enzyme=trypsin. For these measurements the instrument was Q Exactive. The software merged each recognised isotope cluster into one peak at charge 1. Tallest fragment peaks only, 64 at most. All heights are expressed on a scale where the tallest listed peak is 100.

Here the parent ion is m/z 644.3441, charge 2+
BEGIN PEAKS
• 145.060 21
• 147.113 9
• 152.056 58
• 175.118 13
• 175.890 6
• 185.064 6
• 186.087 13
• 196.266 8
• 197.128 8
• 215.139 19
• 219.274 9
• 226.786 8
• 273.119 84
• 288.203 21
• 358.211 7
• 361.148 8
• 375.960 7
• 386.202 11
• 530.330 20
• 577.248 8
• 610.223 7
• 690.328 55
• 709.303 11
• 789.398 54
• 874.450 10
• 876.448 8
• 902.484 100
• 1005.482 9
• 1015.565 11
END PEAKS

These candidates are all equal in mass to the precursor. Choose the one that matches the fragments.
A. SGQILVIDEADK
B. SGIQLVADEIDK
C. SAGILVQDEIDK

Choose A, SGQILVIDEADK.

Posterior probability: 99%
Annotated peaks:
m/z 902.484: y(8)
m/z 273.119: b(3)
m/z 690.328: y(6)
m/z 789.398: y(7)
m/z 145.060: b(2)
m/z 186.087: internal GQ
m/z 386.202: b(4)
m/z 1015.565: y(9)
m/z 147.113: y(1)
m/z 577.248: y(5)